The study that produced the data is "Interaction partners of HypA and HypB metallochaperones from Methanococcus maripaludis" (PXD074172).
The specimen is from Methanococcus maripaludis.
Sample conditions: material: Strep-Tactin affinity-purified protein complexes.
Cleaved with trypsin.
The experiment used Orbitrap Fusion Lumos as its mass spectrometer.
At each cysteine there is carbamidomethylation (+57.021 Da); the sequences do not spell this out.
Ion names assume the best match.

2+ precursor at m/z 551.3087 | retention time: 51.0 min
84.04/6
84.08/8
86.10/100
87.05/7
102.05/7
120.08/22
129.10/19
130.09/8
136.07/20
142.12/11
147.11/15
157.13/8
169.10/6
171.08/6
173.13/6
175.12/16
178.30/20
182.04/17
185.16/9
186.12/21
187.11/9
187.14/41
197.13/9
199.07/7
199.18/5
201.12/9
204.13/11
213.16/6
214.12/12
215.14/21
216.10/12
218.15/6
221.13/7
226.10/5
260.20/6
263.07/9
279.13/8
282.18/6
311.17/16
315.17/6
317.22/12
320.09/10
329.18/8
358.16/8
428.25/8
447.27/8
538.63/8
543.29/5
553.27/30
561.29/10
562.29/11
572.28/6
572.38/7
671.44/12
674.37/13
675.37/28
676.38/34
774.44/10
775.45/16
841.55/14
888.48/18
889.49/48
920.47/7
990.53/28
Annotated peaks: 84.04 immonium E-H2O | 84.08 immonium K-NH3 | 86.10 immonium L/I | 87.05 immonium N | 102.05 immonium E | 129.10 y1-H2O | 130.09 y1-NH3 | 147.11 y1 | 186.12 y2-H2O | 187.11 y2-NH3 | 187.14 a2 | 197.13 b2-H2O | 204.13 y2 | 215.14 b2 | 311.17 b3-H2O | 315.17 internal TNV | 317.22 y3 | 329.18 b3 | 358.16 internal IDE | 428.25 b4 | 561.29 y5 | 674.37 y6
Leading candidate: ITNVIDELGK
Match probability: 99%
Theoretical neutral mass: 1100.6077 Da
Cleavages seen: 7 of 9
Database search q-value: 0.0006
Order taken from the database: I1-T2, D6-E7